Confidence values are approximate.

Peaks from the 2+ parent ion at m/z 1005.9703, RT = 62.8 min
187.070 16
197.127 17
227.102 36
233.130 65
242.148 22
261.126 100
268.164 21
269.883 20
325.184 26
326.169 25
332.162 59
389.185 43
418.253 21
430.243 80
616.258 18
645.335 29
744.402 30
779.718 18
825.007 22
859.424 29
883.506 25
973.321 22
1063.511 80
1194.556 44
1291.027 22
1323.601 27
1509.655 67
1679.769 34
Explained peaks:
187.070: internal GE
197.127: b2-CH4SO
233.130: a2
242.148: internal LAG
261.126: b2
268.164: b3-CH4SO
325.184: b4-CH4SO
332.162: b3
389.185: b4
430.243: y3
645.335: y5
744.402: y6
859.424: y7
1063.511: y9
1194.556: y10
1323.601: y11
1509.655: y13
1679.769: y15
Sequence: M(ox)LAGLGEEMGFDVNTPWK (0.99)
Modifications: oxidation on M1 | Molecular formula: C89H135N21O28S2 | Calculated monoisotopic mass: 2009.9227 Da | Matched intensity: 78% | Bond coverage: 11 of 17 | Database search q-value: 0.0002 | Precursor neutral mass: 2009.926 Da | Order taken from the database: M1-L2, G6-E7, G10-F11, N14-T15, P16-K18

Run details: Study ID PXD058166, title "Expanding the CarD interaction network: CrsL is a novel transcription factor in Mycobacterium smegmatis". Derived from Mycolicibacterium smegmatis. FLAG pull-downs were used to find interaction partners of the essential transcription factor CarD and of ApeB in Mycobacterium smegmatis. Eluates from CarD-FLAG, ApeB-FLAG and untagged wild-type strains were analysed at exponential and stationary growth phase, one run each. Conditions of this sample: material: cells; genotype: CarD-FLAG; treatment: anhydrotetracycline induction; dose: 1 ng/mL anhydrotetracycline; time: exponential phase (6 h); medium: Middlebrook 7H9 with 0.2% glycerol and 0.05% Tween 80; extract: anti-FLAG immunoprecipitation eluate. Proteolysis was carried out with trypsin. Instrument and fragmentation method: Orbitrap Fusion Lumos, HCD.